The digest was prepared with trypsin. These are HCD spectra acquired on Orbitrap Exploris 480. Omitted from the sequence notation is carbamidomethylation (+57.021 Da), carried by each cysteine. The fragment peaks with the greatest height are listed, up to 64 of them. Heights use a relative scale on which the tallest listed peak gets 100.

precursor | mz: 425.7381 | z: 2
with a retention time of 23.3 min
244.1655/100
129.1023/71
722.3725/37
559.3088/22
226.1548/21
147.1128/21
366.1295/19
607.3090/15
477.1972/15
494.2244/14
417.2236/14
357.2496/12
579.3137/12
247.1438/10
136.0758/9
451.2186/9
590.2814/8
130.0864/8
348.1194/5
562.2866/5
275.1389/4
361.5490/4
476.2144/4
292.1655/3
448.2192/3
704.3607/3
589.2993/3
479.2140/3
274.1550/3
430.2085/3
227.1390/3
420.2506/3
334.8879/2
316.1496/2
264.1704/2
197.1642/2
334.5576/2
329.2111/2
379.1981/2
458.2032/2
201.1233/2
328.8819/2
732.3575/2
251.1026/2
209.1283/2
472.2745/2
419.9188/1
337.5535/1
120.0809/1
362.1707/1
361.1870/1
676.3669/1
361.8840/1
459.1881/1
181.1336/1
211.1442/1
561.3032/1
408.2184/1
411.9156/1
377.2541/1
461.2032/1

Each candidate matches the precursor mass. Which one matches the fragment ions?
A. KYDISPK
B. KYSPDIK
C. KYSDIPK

Answer: C
Matched b and y fragment ions: 7 for A, 7 for B and 11 for C.

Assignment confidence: almost certain
Assigned peaks:
y_2	244.17
y_1-H2O	129.10
y_6	722.37
y_5	559.31
y_2-H2O	226.15
y_1	147.11
internal YSD	366.13
b_5	607.31
b_4-NH3	477.20
b_4	494.22
precursor-NH3++	417.22
y_3	357.25
a_5	579.31
immonium Y	136.08
b_5-NH3	590.28
y_1-NH3	130.09
internal YSD-H2O	348.12
b_2-NH3	275.14
b_4-H2O	476.21
b_2	292.17
b_6	704.36
b_5-H2O	589.30
internal YSDI	479.21
b_2-H2O	274.16
y_2-NH3	227.14
internal SDI	316.15
a_2	264.17
b_3	379.20
internal YS	251.10
y_4	472.27
b_3-NH3	362.17
b_3-H2O	361.19
a_6	676.37
internal IP	211.14